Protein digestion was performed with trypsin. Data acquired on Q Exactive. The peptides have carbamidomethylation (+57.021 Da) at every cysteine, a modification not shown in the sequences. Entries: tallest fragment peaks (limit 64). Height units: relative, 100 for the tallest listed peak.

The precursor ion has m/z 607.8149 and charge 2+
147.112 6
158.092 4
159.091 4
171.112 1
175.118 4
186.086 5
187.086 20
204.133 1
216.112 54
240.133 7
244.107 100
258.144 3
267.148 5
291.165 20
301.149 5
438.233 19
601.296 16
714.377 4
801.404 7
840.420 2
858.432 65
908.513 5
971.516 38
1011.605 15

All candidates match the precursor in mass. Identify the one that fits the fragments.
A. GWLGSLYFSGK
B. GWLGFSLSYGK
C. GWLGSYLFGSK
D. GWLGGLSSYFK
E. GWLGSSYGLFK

Option: A; peptide: GWLGSLYFSGK. The number of matched b and y ions is 11 for A, 6 for B, 8 for C, 5 for D and 6 for E.

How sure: 99%
Explained peaks: 147.112: y1, 159.091: imm(W), 171.112: LG internal, 204.133: y2, 216.112: a2, 240.133: LGS-H2O internal, 244.107: b2, 258.144: LGS internal, 291.165: y3, 301.149: y5²⁺, 438.233: y4, 601.296: y5, 714.377: y6, 801.404: y7, 840.420: y8-H2O, 858.432: y8, 971.516: y9